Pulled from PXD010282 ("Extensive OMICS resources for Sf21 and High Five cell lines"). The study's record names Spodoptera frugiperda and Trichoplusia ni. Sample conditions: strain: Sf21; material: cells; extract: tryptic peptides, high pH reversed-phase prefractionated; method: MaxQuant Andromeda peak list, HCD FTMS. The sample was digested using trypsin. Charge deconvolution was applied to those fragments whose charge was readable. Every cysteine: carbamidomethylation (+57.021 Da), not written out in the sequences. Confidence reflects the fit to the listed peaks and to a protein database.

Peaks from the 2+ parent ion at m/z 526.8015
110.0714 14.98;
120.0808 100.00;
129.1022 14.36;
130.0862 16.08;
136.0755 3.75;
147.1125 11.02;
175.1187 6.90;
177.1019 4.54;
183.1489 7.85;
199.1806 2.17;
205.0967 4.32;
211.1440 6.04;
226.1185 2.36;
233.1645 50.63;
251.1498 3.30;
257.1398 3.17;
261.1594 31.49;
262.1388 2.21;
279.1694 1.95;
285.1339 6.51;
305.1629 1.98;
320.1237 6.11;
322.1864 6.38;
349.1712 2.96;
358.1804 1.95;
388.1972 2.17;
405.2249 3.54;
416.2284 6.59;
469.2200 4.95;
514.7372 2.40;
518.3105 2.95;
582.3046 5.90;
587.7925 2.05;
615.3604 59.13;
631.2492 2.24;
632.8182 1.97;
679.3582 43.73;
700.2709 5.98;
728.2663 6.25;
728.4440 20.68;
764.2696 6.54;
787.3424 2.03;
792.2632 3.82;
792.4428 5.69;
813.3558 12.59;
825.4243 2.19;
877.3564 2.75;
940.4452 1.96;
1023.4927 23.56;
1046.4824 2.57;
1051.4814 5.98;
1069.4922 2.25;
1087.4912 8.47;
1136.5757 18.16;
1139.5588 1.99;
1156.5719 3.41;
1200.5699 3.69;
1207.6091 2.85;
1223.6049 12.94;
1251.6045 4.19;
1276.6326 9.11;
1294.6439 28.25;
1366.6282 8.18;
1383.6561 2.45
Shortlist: {"FLLPIM[Oxidation]FR": "99%"}
Mods: oxidation on M6; Calculated monoisotopic mass: 1051.5889 Da; Precursor mass error: -0.4 ppm; Matched intensity: 52%; Order taken from the database: F1-L2
Labelled peaks: [(175.1187, "y1"), (322.1864, "y2"), (469.2200, "y3"), (582.3046, "y4"), (679.3582, "y5"), (792.4428, "y6"), (261.1594, "b2"), (305.1629, "y2-NH3"), (405.2249, "y3-CH4SO"), (518.3105, "y4-CH4SO"), (615.3604, "y5-CH4SO"), (728.4440, "y6-CH4SO"), (233.1645, "a2"), (358.1804, "internal-PIM[Oxidation]"), (120.0808, "F immonium")]